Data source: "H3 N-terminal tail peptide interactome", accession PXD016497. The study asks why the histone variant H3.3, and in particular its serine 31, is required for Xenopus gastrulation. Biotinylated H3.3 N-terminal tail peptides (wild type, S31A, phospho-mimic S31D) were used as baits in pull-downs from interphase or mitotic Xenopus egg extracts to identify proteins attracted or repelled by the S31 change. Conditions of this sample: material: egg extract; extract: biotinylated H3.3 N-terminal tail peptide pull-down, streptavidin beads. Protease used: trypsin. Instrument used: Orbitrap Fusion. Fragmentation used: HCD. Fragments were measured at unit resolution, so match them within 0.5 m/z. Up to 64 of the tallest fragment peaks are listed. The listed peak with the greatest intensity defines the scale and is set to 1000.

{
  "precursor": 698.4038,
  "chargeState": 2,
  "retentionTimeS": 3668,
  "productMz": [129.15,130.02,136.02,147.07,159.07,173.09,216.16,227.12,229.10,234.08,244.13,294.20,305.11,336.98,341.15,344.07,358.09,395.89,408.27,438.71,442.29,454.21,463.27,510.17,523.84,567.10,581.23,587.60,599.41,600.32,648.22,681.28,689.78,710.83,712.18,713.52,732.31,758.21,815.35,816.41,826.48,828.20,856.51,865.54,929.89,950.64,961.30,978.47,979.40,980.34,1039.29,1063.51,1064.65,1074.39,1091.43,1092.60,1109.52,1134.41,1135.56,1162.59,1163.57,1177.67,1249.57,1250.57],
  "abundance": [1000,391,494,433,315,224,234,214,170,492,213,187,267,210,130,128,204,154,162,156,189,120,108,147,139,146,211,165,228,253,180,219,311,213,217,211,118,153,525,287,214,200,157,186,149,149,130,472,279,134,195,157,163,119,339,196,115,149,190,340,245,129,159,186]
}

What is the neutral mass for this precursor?
1394.793 Da, the result of (m/z minus 1.00728) times 2.

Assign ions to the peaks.
y1 at 147.07, y2 at 234.08, y3 at 305.11, y5 at 581.23, b7 at 815.35, b8 at 978.47, b9 at 1091.43, b10 at 1162.59, b11 at 1249.57, y10-17 at 1109.52, a1 at 129.15, precursor-18^2 at 689.78, Y immonium at 136.02, b7+i at 816.41, b8+i at 979.40, b9+i at 1092.60, b10+i at 1163.57

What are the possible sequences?
RLGFLVEYIASK (0.99)

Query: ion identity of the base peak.
m/z 129.15 corresponds to a1, i.e. the first residue (R), charge 1+, minus CO.

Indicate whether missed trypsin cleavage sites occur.
The peptide has 1, after R1.

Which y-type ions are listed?
y1, y2, y3 and y5.